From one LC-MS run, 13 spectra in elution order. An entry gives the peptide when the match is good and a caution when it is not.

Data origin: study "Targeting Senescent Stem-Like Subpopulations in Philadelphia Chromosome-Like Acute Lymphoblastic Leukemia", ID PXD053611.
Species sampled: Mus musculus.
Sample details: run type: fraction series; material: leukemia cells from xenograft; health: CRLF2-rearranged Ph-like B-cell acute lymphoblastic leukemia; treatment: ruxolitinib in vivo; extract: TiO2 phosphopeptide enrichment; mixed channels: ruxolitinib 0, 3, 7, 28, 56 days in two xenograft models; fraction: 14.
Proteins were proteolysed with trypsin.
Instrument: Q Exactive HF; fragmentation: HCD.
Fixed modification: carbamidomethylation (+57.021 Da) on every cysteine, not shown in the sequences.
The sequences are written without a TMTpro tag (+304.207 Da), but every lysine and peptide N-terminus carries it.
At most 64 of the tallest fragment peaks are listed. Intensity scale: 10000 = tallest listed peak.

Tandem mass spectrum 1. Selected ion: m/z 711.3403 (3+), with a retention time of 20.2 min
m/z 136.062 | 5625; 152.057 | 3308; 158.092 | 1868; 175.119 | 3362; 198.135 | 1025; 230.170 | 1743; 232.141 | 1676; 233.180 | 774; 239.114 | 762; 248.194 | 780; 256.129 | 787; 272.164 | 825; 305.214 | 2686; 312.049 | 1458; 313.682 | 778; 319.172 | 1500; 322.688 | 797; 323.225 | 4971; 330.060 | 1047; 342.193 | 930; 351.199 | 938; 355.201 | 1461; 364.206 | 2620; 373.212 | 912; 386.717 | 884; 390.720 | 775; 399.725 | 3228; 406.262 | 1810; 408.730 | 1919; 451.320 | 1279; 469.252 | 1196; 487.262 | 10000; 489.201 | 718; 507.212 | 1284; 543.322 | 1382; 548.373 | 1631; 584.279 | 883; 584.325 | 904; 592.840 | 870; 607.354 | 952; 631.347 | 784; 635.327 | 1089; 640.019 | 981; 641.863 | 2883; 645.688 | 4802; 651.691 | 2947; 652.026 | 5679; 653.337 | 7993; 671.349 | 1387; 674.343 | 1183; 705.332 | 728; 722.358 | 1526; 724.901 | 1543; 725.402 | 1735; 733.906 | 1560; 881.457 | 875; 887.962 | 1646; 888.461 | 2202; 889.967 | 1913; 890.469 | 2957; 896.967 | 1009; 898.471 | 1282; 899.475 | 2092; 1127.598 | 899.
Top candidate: GQNAS(+79.97)GGNTGSARNRSGR isolated at M+1 (possible); else GQNASGGNTGS(+79.97)ARNRSGR isolated at M+1 (unlikely)
The fragments leave the site open.
Precursor neutral mass: 2130.999 Da (M+1 peak)
Fragment assignments, assuming the first: 158.092 is y1-17 | 175.119 is y1 | 232.141 is y2 | 305.214 is whole tag | 319.172 is y3 | 364.206 is y6-18^2 | 373.212 is y6^2 | 399.725 is y7-18^2 | 408.730 is y7^2 | 705.332 is p-17^3

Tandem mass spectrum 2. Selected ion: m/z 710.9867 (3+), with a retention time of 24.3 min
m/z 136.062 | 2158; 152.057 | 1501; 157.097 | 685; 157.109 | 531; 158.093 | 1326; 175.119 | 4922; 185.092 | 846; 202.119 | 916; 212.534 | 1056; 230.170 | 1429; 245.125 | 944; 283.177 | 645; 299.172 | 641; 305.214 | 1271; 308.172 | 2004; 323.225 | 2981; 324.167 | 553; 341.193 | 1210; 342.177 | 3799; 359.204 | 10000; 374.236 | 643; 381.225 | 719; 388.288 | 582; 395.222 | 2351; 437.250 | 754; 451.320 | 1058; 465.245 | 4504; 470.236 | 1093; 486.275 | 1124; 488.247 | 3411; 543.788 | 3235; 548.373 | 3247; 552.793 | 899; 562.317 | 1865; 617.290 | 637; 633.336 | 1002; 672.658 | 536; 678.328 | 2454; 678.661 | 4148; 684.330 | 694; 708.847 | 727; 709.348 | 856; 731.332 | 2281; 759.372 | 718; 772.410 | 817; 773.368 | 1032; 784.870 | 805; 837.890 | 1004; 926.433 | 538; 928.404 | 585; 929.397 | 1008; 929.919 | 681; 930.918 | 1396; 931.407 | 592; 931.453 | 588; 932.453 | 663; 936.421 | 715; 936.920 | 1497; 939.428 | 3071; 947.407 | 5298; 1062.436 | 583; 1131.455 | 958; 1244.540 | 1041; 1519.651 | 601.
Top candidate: CPARLS(+79.97)DSENEEPSR (confident)
Error: +0.4 ppm
Precursor neutral mass: 2129.938 Da
Fragment assignments: 157.097 is internal-PS-28 | 157.109 is y1-18 | 158.093 is y1-17 | 175.119 is y1 | 185.092 is internal-PS | 245.125 is y2-17 | 305.214 is whole tag | 341.193 is y3-18 | 342.177 is y3-17 | 359.204 is y3 | 395.222 is b4^2 | 437.250 is a1 | 465.245 is b1 | 470.236 is y4-18 | 486.275 is b6-98^2 | 488.247 is y4 | 543.788 is b7-98^2 | 617.290 is y5 | 633.336 is b3 | 678.328 is p-98^3 | 678.661 is p-98^3 isotope | 708.847 is b10-98^2 | 709.348 is b10-98^2 isotope | 731.332 is y6 | 772.410 is b4-17 | 773.368 is b11-98^2 | 784.870 is y14-98^2 | 837.890 is b12-98^2 | 929.397 is y8-18 | 947.407 is y8 | 1062.436 is y9 | 1131.455 is y10-98 | 1244.540 is y11-98

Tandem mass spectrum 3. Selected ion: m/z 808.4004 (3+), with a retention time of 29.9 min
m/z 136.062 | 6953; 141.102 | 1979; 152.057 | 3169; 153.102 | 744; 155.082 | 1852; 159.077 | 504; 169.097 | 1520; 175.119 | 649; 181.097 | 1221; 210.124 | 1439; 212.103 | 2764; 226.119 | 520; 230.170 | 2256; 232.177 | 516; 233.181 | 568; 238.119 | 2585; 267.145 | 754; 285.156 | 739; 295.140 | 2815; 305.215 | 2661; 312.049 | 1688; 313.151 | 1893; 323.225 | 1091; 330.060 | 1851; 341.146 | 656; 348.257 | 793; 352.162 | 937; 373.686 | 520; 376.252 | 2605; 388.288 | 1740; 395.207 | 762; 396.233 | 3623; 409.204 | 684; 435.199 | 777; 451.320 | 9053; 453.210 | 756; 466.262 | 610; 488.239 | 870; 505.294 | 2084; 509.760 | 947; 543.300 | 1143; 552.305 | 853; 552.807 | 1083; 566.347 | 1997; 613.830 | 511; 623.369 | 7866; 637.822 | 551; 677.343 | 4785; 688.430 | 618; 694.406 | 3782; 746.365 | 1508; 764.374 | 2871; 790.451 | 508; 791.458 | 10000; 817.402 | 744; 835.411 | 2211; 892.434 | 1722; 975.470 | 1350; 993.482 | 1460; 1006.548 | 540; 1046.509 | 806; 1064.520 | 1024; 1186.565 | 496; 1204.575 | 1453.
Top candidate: N(+0.98)GET(+79.97)GPQGPPGPTGPAGDK (likely)
Precursor neutral mass: 2422.179 Da
Fragment assignments: 226.119 is internal-GPA | 305.215 is whole tag | 313.151 is internal-GPTG | 341.146 is internal-PAGD | 396.233 is y5^2 | 451.320 is y1 | 466.262 is y7-18^2 | 543.300 is y9-18^2 | 552.305 is y9^2 | 552.807 is y9^2 isotope | 566.347 is y2 | 623.369 is y3 | 694.406 is y4 | 746.365 is b5-98 | 791.458 is y5

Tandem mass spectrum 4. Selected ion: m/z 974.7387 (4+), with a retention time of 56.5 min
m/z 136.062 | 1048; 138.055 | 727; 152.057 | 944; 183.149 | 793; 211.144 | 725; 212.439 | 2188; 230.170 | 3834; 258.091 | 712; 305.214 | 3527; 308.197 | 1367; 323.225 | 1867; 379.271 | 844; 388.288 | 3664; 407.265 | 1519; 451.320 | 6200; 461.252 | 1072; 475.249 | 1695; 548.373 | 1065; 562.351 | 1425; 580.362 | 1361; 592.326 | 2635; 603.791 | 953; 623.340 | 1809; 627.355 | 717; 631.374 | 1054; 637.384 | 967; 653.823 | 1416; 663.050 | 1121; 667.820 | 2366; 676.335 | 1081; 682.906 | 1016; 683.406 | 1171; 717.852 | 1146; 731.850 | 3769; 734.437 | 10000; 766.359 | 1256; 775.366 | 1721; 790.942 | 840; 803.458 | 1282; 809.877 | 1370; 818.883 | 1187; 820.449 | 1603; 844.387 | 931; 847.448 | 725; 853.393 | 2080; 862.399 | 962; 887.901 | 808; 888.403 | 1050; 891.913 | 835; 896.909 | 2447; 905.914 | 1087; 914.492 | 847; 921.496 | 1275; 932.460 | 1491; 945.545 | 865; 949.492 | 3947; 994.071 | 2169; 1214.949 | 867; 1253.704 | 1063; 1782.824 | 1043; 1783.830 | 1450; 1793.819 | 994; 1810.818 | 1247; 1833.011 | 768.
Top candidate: TREEEPCQQSSSSPPLVTDKES(+79.97)PGEK isolated at M+1 (confident)
Precursor neutral mass: 3894.926 Da (M+1 peak)
Fragment assignments: 183.149 is internal-PL-28 | 211.144 is internal-PL | 258.091 is internal-PC | 305.214 is whole tag | 308.197 is internal-PPL | 407.265 is internal-PPLV | 451.320 is y1 | 475.249 is b5^2 | 562.351 is y2-18 | 580.362 is y2 | 603.791 is b7^2 | 623.340 is internal-PPLVTD | 637.384 is y3 | 667.820 is b8^2 | 682.906 is y7-98^2 | 683.406 is y7-98^2 isotope | 731.850 is b9^2 | 734.437 is y4 | 766.359 is b10-18^2 | 775.366 is b10^2 | 790.942 is y9-98^2 | 803.458 is y5-98 | 809.877 is b11-18^2 | 818.883 is b11^2 | 820.449 is b4 | 853.393 is b12-18^2 | 862.399 is b12^2 | 896.909 is b13-18^2 | 905.914 is b13^2 | 921.496 is a5 | 932.460 is b5-17 | 945.545 is y12-98^2 | 949.492 is b5 | 994.071 is y13-98^2 | 1782.824 is a13 | 1783.830 is a13 isotope | 1810.818 is b13

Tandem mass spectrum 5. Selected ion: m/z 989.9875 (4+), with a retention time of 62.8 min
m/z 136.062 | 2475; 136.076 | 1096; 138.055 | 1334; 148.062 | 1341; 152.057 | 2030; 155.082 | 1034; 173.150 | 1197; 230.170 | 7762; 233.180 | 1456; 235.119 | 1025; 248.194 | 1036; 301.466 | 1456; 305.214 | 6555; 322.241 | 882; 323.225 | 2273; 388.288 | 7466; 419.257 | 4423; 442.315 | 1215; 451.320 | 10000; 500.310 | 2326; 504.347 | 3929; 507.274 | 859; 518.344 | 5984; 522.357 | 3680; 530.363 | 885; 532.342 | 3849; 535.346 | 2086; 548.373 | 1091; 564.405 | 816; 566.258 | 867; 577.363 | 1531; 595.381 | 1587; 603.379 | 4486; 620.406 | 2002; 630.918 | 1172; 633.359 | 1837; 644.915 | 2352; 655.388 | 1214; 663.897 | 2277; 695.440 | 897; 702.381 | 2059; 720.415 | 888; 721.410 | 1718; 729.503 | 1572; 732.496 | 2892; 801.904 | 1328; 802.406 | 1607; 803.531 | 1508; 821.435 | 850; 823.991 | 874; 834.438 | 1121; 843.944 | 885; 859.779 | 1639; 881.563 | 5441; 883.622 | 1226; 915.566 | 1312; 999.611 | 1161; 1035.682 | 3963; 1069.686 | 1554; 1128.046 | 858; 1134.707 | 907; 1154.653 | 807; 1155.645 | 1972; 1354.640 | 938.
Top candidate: NLAKPGVTSTS(+79.97)DS(+79.97)EDEDDQEGEKK isolated at M+1 (unlikely); else NLAKPGVTS(+79.97)TSDS(+79.97)EDEDDQEGEKK isolated at M+1 (unlikely); else NLAKPGVTST(+79.97)SDS(+79.97)EDEDDQEGEKK isolated at M+1 (unlikely); else NLAKPGVTS(+79.97)TS(+79.97)DSEDEDDQEGEKK isolated at M+1 (unlikely)
The fragments leave the site open.
Precursor neutral mass: 3955.921 Da (M+1 peak)
Fragment assignments, assuming the first: 305.214 is whole tag | 419.257 is b1 | 442.315 is y2^2 | 451.320 is y1 | 504.347 is a2 | 518.344 is b4^2 | 532.342 is b2 | 535.346 is y4^2 | 595.381 is b6^2 | 603.379 is b3 | 644.915 is b7^2 | 655.388 is y6-17^2 | 663.897 is y6^2 | 695.440 is b8^2 | 721.410 is y7^2 | 823.991 is b11-98^2 | 834.438 is y9-18^2 | 883.622 is y2 | 1035.682 is b4 | 1069.686 is y4

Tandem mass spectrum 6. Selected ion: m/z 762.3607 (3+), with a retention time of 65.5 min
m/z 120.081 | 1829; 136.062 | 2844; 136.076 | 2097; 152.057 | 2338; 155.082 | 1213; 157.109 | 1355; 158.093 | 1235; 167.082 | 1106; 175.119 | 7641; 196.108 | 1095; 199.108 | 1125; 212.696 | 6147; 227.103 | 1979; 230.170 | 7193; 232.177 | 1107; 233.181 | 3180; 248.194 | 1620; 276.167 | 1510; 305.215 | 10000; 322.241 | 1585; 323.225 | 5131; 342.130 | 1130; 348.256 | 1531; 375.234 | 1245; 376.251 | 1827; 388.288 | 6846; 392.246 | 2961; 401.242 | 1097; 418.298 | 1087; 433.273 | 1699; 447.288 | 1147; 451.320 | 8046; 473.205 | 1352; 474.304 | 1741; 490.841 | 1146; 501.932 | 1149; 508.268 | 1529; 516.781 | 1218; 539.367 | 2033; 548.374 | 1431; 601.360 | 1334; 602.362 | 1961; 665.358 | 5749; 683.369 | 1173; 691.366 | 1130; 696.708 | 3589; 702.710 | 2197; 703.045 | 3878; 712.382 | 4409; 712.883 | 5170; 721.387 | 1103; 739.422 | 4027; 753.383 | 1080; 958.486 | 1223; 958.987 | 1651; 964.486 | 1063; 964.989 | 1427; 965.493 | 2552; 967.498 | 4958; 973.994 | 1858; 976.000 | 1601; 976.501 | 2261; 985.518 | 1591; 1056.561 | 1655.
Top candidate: SFGS(+79.97)PNRAYT(+79.97)HQVVTR isolated at M+1 (confident)
Precursor neutral mass: 2284.060 Da (M+1 peak)
Fragment assignments: 120.081 is imm(F) | 136.076 is imm(Y) | 157.109 is y1-18 | 158.093 is y1-17 | 175.119 is y1 | 276.167 is y2 | 305.215 is whole tag | 375.234 is y3 | 392.246 is b1 | 474.304 is y4 | 516.781 is b7-98^2 | 602.362 is y5 | 665.358 is b4-98 | 712.382 is y12-98^2 | 712.883 is y12-98^2 isotope | 739.422 is y6 | 985.518 is y8-98 | 1056.561 is y9-98

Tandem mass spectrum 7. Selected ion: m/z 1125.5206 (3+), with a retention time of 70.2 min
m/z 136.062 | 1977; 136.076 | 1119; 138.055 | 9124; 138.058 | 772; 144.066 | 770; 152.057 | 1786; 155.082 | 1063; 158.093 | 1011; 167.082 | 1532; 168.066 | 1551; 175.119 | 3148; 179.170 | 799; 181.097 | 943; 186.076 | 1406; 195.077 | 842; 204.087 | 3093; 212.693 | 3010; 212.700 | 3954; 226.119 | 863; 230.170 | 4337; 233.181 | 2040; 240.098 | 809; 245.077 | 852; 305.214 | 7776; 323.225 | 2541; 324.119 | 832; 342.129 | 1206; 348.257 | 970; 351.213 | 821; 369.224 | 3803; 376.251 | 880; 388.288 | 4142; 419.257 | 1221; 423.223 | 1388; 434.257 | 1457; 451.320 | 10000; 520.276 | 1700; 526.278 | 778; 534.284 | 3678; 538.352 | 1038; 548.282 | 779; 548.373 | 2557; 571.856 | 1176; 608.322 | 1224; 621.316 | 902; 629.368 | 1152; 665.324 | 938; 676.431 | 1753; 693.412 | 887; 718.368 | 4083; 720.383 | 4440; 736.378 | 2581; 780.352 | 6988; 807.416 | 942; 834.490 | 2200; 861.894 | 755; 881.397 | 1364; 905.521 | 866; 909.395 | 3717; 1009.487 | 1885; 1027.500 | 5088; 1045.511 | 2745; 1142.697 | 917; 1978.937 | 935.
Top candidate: NDMDEPPPLDY(+79.97)GSGEDDGKSDK isolated at M+1 (possible); else NDMDEPPPLDYGS(+79.97)GEDDGKSDK isolated at M+1 (unlikely)
The fragments leave the site open.
Precursor neutral mass: 3373.540 Da (M+1 peak)
Fragment assignments, assuming the first: 136.076 is imm(Y) | 305.214 is whole tag | 324.119 is internal-DEP-18 | 342.129 is internal-DEP | 419.257 is b1 | 423.223 is internal-PPLD | 451.320 is y1 | 520.276 is internal-PPPLD | 534.284 is b2 | 571.856 is y5^2 | 629.368 is y6^2 | 665.324 is b3 | 720.383 is internal-DDGK | 780.352 is b4 | 881.397 is a5 | 909.395 is b5 | 1142.697 is y5

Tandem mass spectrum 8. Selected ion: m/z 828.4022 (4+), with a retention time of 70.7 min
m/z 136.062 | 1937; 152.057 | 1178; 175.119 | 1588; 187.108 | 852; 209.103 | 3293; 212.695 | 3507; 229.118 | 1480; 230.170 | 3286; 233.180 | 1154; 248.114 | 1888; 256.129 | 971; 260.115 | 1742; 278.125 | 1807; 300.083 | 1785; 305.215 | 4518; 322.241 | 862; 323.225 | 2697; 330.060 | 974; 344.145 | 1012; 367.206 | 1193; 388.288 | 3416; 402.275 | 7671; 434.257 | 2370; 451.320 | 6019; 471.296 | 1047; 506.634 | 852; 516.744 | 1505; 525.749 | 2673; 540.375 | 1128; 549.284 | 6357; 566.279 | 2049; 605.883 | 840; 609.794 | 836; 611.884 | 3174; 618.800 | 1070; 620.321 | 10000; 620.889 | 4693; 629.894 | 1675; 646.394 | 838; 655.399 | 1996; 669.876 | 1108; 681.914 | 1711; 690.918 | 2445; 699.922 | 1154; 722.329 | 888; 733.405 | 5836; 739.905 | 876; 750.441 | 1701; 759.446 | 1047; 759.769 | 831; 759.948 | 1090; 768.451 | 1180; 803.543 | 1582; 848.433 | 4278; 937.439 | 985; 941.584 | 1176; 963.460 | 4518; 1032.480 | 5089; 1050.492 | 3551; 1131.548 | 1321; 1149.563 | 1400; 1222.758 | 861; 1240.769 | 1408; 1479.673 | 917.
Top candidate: EDALDDSVSSSSVHAS(+79.97)PLASS(+79.97)PVRK isolated at M+1 (unlikely); else EDALDDSVSSS(+79.97)SVHASPLASS(+79.97)PVRK isolated at M+1 (unlikely); else EDALDDSVSSSS(+79.97)VHASPLASS(+79.97)PVRK isolated at M+1 (unlikely); else EDALDDSVSS(+79.97)SSVHASPLASS(+79.97)PVRK isolated at M+1 (unlikely)
The fragments leave the site open.
Precursor neutral mass: 3309.580 Da (M+1 peak)
Fragment assignments, assuming the first: 187.108 is internal-SV | 209.103 is internal-HA | 229.118 is internal-LD | 305.215 is whole tag | 344.145 is internal-LDD | 402.275 is y4^2 | 434.257 is b1 | 451.320 is y1 | 549.284 is b2 | 620.321 is b3 | 620.889 is y9-98^2 | 669.876 is y9^2 | 733.405 is b4 | 739.905 is y11-98^2 | 803.543 is y4 | 848.433 is b5 | 937.439 is b16-98^2 | 963.460 is b6 | 1032.480 is b7-18 | 1050.492 is b7 | 1131.548 is b8-18 | 1149.563 is b8 | 1240.769 is y9-98 | 1479.673 is b12-18

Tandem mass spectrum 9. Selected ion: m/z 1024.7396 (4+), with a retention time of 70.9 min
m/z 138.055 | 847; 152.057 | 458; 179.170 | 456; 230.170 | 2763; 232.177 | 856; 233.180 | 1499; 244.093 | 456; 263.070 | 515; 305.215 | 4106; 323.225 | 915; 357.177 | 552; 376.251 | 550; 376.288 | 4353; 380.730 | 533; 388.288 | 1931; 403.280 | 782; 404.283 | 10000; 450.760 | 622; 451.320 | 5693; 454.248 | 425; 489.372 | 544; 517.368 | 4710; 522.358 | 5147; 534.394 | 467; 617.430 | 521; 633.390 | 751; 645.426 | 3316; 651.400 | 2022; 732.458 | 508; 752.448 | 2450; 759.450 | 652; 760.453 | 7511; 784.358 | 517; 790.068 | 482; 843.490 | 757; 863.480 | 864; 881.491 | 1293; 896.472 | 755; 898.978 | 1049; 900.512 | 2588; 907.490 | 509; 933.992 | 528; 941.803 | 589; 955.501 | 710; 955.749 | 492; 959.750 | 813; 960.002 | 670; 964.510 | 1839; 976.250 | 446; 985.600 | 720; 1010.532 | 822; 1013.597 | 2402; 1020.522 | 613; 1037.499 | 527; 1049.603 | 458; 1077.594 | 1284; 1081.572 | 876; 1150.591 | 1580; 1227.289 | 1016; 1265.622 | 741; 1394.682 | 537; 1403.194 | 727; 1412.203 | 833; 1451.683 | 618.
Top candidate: no peptide assigned
Precursor neutral mass: 4094.929 Da

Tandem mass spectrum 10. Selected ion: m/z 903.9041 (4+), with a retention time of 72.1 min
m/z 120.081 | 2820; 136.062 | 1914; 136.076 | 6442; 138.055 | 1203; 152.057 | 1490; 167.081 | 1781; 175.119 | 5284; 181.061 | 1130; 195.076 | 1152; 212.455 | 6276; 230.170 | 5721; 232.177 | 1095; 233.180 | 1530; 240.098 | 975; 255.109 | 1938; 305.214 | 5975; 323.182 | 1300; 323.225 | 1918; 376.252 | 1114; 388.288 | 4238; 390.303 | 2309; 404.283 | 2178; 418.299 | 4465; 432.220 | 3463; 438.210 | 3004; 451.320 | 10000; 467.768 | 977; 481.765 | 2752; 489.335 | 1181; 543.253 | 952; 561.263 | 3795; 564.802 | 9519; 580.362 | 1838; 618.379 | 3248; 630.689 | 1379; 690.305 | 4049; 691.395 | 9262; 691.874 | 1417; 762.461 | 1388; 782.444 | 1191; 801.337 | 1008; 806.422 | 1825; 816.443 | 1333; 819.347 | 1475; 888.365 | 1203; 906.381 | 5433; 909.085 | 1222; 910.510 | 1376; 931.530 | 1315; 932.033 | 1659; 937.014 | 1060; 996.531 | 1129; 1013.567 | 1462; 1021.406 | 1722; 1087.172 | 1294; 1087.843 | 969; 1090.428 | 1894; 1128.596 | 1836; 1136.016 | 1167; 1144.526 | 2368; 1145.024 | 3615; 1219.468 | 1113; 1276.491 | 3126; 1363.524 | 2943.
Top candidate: LASDDRPS(+79.97)PPRGLVAAYSGES(+79.97)DSEEEQER isolated at M+1 (probable)
Precursor neutral mass: 3611.587 Da (M+1 peak)
Fragment assignments: 136.076 is imm(Y) | 175.119 is y1 | 305.214 is whole tag | 390.303 is a1 | 418.299 is b1 | 432.220 is y3 | 481.765 is b6^2 | 489.335 is b2 | 543.253 is y4-18 | 561.263 is y4 | 564.802 is b8-98^2 | 690.305 is y5 | 691.395 is b4 | 801.337 is y6-18 | 806.422 is b5 | 819.347 is y6 | 888.365 is y7-18 | 906.381 is y7 | 1021.406 is y8 | 1090.428 is y9-98 | 1128.596 is b8-98 | 1144.526 is y21-98^2 | 1145.024 is y21-98^2 isotope | 1219.468 is y10-98 | 1276.491 is y11-98 | 1363.524 is y12-98

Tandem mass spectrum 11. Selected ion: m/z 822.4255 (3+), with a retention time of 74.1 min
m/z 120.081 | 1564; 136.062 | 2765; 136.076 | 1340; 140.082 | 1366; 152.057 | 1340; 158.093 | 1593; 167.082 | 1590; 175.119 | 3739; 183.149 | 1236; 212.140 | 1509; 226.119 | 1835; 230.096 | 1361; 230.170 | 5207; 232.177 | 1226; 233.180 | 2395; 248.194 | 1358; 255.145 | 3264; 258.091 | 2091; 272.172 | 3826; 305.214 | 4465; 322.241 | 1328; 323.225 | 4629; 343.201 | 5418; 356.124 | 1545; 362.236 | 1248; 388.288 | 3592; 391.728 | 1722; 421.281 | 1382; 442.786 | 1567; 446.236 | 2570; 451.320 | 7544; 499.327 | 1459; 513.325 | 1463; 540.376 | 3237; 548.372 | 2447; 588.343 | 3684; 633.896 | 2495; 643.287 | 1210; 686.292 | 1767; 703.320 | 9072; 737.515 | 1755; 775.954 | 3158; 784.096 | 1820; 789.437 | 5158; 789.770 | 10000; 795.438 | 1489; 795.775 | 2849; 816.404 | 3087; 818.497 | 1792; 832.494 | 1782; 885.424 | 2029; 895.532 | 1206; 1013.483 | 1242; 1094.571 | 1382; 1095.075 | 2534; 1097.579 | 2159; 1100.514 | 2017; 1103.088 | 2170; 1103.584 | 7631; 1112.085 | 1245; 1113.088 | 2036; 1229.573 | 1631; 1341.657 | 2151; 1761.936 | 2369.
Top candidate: GSRPPLILQSQS(+79.97)LPCSSPR isolated at M+1 (probable)
Precursor neutral mass: 2464.255 Da (M+1 peak)
Fragment assignments: 158.093 is y1-17 | 175.119 is y1 | 255.145 is y2-17 | 272.172 is y2 | 305.214 is whole tag | 343.201 is b4-17^2 | 362.236 is b1 | 391.728 is b5-17^2 | 421.281 is internal-PPLI | 446.236 is y4 | 513.325 is b7^2 | 588.343 is b3-17 | 633.896 is b9^2 | 686.292 is y6-17 | 703.320 is y6 | 775.954 is b12-98^2 | 789.437 is p-98^3 | 789.770 is p-98^3 isotope | 816.404 is y7 | 832.494 is b13-98^2 | 885.424 is y8-98 | 895.532 is b6-17 | 1013.483 is y9-98 | 1100.514 is y10-98 | 1341.657 is y12-98

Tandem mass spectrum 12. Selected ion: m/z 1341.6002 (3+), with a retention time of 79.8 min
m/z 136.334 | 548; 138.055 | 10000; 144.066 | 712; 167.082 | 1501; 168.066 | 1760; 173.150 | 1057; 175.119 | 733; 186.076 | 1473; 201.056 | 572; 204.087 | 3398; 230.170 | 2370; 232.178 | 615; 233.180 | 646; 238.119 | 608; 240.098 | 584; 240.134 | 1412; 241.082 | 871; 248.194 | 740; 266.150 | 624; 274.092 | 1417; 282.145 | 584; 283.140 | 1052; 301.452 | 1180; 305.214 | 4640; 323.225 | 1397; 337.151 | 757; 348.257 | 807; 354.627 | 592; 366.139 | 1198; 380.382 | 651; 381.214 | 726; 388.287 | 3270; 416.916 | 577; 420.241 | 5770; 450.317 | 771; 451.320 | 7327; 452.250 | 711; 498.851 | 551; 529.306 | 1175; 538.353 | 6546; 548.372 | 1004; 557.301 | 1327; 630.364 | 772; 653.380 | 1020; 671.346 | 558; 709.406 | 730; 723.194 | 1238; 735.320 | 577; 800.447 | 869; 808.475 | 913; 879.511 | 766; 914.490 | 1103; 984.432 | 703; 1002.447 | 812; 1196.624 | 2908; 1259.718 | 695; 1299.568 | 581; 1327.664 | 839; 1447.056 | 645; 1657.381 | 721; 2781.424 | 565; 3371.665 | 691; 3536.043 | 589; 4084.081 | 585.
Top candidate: DHNSEDEDEDKY(+79.97)ADDIDMPGQNFDSK isolated at M+1 (possible); else DHNS(+79.97)EDEDEDKYADDIDMPGQNFDSK isolated at M+1 (possible)
The fragments leave the site open.
Precursor neutral mass: 4021.779 Da (M+1 peak)
Fragment assignments, assuming the first: 283.140 is internal-PGQ | 305.214 is whole tag | 420.241 is b1 | 451.320 is y1 | 529.306 is a2 | 538.353 is y2 | 557.301 is b2 | 653.380 is y3 | 671.346 is b3 | 800.447 is y4 | 914.490 is y5 | 984.432 is b6-18 | 1002.447 is b6 | 1196.624 is y8 | 1327.664 is y9

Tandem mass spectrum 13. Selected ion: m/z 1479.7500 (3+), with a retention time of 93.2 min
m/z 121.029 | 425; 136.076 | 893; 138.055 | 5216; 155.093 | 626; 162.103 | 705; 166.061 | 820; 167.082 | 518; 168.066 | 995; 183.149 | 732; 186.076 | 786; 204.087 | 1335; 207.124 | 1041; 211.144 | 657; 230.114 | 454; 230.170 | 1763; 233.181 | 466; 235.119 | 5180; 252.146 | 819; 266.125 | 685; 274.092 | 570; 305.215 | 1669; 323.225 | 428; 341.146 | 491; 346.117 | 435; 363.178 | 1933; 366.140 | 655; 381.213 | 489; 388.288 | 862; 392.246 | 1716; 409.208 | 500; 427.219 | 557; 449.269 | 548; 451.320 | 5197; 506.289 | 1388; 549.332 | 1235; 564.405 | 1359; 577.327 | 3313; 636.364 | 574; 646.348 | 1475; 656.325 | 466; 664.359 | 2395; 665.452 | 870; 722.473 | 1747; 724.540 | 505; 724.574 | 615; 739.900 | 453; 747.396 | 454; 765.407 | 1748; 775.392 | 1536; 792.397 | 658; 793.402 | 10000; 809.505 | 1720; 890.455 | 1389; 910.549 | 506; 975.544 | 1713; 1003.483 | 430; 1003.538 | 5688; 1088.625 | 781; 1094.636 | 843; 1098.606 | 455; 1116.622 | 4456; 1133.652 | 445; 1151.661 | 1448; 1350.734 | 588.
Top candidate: SGGASEPLLPHQPSLETQLYCGQAEGGSEGPSTSGTLK isolated at M+1 (confident)
Precursor neutral mass: 4436.228 Da (M+1 peak)
Fragment assignments: 136.076 is imm(Y) | 183.149 is internal-PL-28 | 207.124 is internal-PH-28 | 211.144 is internal-PL | 230.114 is internal-TQ | 235.119 is internal-PH | 266.125 is internal-HQ | 305.215 is whole tag | 346.117 is internal-CGQ | 363.178 is internal-PHQ | 392.246 is b1 | 427.219 is internal-SEPL | 449.269 is b2 | 451.320 is y1 | 506.289 is b3 | 549.332 is a4 | 564.405 is y2 | 577.327 is b4 | 636.364 is a5 | 646.348 is b5-18 | 656.325 is internal-PSLETQ | 664.359 is b5 | 665.452 is y3 | 722.473 is y4 | 739.900 is b12^2 | 765.407 is a6 | 775.392 is b6-18 | 793.402 is b6 | 809.505 is y5 | 890.455 is b7 | 910.549 is y6 | 975.544 is a8 | 1003.538 is b8 | 1088.625 is a9 | 1094.636 is y8 | 1098.606 is b9-18 | 1116.622 is b9 | 1133.652 is y9-18 | 1151.661 is y9 | 1350.734 is b11